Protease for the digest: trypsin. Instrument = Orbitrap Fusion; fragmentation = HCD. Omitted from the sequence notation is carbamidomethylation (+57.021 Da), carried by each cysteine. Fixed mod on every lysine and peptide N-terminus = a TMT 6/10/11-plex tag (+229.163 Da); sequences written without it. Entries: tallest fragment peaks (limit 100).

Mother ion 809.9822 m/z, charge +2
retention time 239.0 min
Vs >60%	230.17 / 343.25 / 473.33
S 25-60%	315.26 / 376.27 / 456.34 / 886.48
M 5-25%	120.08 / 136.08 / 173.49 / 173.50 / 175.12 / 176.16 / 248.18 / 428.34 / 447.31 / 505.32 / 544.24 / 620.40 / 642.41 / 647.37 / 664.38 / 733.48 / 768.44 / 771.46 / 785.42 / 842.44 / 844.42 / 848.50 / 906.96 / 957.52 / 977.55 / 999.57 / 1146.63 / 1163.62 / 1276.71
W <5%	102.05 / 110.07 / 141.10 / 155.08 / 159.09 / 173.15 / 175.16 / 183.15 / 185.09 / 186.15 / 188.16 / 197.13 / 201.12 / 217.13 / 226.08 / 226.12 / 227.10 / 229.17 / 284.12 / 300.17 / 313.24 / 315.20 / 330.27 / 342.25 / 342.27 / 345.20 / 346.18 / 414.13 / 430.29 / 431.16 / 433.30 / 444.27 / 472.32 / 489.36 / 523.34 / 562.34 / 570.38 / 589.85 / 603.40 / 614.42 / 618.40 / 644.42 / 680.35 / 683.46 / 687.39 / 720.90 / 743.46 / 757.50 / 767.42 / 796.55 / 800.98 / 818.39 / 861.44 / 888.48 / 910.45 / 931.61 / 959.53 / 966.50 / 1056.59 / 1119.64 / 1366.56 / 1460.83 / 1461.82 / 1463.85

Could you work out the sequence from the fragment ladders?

The neutral mass of the precursor (m/z 809.9822, 2+) is 1617.950 Da.

In the y series, reading runs from the C-terminus and begins at water plus a proton (19.018):
y1 376.27: +357.25 = K(+229.16)
y2 473.33: +97.06 = P
y3 620.40: +147.07 = F
y4 733.48: +113.08 = L/I
y5 848.50: +115.02 = D
y6 977.55: +129.05 = E
y7 1163.62: +186.07 = W
y8 1276.71: +113.09 = L/I
Between the last y ion and the whole peptide (MH+): 342.25 = L/I with the terminal +229.16

Reading the b ions from the N-terminus, with a proton (1.007) as the start:
b1 343.25: +342.24 = L/I with the terminal +229.16
b2 456.34: +113.09 = L/I
b3 642.41: +186.07 = W
b4 771.46: +129.05 = E
b5 886.48: +115.02 = D
b6 999.57: +113.09 = L/I
b7 1146.63: +147.06 = F
Last b ion to MH+ minus water: 454.32 = a gap that may be K(+229.16) + P (this step gives no order)

Peptide: IIWEDIFPK | calculated mass: 1617.954 Da. The ladders do not distinguish L from I.

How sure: 0.99
Fragment assignments:
102.05	imm(E)
120.08	imm(F)
159.09	imm(W)
230.17	whole tag
300.17	internal-IW
315.26	a(1)
343.25	b(1)
376.27	y(1)
428.34	a(2)
431.16	internal-WED
456.34	b(2)
473.33	y(2)
544.24	internal-IWED
614.42	a(3)
620.40	y(3)
642.41	b(3)
733.48	y(4)
743.46	a(4)
771.46	b(4)
800.98	precursor-H2O++
848.50	y(5)
886.48	b(5)
959.53	y(6)-H2O
977.55	y(6)
999.57	b(6)
1146.63	b(7)
1163.62	y(7)
1276.71	y(8)